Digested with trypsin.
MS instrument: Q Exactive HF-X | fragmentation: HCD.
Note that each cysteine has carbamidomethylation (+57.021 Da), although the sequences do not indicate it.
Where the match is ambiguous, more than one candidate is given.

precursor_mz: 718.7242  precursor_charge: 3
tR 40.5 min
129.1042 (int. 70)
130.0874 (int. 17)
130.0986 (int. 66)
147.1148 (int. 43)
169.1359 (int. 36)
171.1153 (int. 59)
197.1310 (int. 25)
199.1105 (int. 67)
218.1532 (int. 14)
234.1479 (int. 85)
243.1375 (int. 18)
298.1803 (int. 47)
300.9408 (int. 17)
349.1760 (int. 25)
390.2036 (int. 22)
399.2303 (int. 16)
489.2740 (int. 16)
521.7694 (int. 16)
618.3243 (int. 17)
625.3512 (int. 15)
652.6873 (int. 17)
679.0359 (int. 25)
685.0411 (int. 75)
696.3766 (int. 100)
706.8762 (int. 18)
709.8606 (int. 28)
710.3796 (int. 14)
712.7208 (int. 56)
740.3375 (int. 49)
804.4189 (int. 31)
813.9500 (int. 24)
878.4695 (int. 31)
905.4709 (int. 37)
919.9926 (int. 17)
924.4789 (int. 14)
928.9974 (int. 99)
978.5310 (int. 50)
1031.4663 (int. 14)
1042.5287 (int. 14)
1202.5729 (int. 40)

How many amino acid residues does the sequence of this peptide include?
Residue count: 19.

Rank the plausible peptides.
TPVTETLKLEHTSVEVNEK (99%)

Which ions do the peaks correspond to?
147.11,y1
390.20,y3
489.27,y4
618.32,y5
804.42,y7
905.47,y8
1042.53,y9
521.77,y9^2
706.88,y12^2
813.95,y14^2
878.47,y15^2
929.00,y16^2
978.53,y17^2
652.69,y17^3
685.04,y18^3
199.11,b2
298.18,b3
399.23,b4
625.35,b11^2
129.10,y1-18
130.09,y1-17
919.99,y16-18^2
171.12,a2
712.72,precursor-18^3
169.14,internal PV-28
197.13,internal PV
243.14,internal LE